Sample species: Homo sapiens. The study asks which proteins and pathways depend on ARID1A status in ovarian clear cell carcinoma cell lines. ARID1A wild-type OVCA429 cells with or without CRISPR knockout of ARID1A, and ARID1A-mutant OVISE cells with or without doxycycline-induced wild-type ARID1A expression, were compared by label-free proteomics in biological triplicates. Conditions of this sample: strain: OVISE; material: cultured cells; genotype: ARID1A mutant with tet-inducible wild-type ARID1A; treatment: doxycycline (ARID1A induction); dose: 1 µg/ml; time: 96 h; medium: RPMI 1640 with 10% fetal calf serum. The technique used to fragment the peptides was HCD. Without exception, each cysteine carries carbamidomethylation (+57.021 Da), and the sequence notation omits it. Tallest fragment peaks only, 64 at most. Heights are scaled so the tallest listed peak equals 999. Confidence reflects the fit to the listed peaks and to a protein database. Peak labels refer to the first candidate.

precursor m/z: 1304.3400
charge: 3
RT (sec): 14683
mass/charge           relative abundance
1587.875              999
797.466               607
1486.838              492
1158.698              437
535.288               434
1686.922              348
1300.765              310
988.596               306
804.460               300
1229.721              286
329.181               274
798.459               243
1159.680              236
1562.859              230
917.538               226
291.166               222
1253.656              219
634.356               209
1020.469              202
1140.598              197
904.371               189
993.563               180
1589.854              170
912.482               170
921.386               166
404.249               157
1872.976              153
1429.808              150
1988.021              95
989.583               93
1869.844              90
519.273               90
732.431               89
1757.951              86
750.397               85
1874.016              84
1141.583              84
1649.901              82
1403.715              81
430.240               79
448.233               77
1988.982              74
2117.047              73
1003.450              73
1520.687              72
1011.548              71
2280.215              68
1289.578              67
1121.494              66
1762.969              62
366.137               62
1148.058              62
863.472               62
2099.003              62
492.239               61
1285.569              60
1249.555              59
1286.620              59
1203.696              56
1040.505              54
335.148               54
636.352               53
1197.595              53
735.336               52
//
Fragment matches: 1587.875 y17, 1486.838 y16, 1158.698 y12, 535.288 y5, 1686.922 y18, 1300.765 y14, 988.596 y10, 804.460 y8, 1229.721 y13, 329.181 int. TNL, 917.538 y9, 291.166 y3, 1253.656 y25 2+, 634.356 y6, 404.249 y4, 1872.976 y20, 1429.808 y15, 1988.021 y21, 1757.951 y19
Sequences that fit:
1) TAR[Deamidated]QDVYDLLKTNLYQDDAVTGEAAGLALGLVMLGSK (confidence 30%)
2) TARQDVYDLLKTNLYQDDAVTGEAAGLALGLVMLGSK isolated at M+1 (confidence 20%)
3) TARQDVYDLLKTN[Deamidated]LYQDDAVTGEAAGLALGLVMLGSK (confidence 20%)
4) TARQDVYDLLKTNLYQ[Deamidated]DDAVTGEAAGLALGLVMLGSK (confidence 15%)
Protein match: 26S proteasome non-ATPase regulatory subunit 1 (PSMD1, Q99460)
Location: 488-524
Observed mass: 3909.998 Da